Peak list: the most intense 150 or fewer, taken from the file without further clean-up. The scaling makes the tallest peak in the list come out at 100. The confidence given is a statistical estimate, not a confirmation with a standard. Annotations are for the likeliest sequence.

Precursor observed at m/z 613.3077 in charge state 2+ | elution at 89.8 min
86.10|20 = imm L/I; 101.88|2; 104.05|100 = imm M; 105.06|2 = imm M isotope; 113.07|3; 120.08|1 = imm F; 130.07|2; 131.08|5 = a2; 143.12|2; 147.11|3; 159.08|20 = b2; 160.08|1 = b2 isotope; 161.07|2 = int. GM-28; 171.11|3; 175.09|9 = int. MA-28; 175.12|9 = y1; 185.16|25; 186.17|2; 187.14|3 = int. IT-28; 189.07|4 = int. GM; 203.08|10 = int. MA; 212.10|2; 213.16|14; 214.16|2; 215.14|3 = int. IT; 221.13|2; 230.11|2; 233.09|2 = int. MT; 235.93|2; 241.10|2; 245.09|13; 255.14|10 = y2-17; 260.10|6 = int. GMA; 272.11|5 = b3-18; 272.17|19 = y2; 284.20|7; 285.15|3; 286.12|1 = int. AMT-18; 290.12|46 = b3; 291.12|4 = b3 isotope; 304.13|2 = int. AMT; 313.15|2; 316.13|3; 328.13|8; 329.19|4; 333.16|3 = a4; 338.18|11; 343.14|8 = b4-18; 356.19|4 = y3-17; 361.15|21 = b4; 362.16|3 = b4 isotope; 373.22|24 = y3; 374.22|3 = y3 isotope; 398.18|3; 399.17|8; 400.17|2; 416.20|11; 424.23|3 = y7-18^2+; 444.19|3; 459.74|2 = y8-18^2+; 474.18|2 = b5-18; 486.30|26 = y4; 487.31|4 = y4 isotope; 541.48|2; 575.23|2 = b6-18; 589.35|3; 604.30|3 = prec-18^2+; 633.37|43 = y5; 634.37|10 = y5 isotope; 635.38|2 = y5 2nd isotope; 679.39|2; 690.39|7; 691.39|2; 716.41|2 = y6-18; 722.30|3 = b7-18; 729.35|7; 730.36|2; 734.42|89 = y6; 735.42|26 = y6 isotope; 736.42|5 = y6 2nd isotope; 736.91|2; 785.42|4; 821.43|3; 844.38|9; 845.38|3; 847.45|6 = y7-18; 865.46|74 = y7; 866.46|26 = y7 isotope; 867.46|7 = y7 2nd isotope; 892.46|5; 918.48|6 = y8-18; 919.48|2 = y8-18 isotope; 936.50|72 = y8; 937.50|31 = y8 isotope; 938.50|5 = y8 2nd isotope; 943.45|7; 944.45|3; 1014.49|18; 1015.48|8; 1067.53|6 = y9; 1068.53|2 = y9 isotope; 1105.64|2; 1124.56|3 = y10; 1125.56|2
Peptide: TGMAMTFITPR
Match probability: 99%
Calculated mass: 1224.5995 Da
Explained intensity: 78%
Bond coverage: 10 of 10
Neutral mass: 1224.601 Da

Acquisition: Source organism: Bacillus atrophaeus ATCC 9372. Cleaved with trypsin. The mass spectrometer was Q Exactive HF.